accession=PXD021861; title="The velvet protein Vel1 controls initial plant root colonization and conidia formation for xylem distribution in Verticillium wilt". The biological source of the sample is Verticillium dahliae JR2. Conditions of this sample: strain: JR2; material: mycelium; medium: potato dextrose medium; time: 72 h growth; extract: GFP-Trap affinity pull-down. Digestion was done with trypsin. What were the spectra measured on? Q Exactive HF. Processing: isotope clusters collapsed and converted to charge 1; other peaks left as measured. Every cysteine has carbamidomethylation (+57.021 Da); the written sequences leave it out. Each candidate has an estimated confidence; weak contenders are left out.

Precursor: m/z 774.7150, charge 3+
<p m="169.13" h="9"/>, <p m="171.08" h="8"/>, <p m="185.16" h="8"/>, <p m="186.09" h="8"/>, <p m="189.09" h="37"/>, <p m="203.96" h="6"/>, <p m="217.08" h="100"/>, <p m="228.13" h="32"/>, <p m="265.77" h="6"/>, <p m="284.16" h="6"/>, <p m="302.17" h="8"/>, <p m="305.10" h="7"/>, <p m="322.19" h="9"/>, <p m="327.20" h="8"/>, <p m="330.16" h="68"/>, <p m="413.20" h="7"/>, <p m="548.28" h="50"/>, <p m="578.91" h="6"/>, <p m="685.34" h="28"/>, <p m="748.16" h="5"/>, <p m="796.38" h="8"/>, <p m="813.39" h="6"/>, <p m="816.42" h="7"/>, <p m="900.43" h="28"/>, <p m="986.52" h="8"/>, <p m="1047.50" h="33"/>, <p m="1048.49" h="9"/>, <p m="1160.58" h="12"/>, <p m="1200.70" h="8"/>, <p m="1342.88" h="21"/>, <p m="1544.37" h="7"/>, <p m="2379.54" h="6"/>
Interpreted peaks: 189.09 a2, 217.08 b2, 302.17 a3, 322.19 y2, 330.16 b3, 548.28 y4, 685.34 y5, 796.38 y6-NH3, 813.39 y6, 900.43 y7, 1047.50 y8, 1160.58 y9
What it could be:
#1 SELVSTLEDSTLFSQHPEFR - 90%
Molecular formula: C102H156N26O36
Precursor mass error: +2.4 ppm
Source protein: Glutamate dehydrogenase (BJF96_g5908, A0A2J8CWT2)
Organism: Verticillium dahliae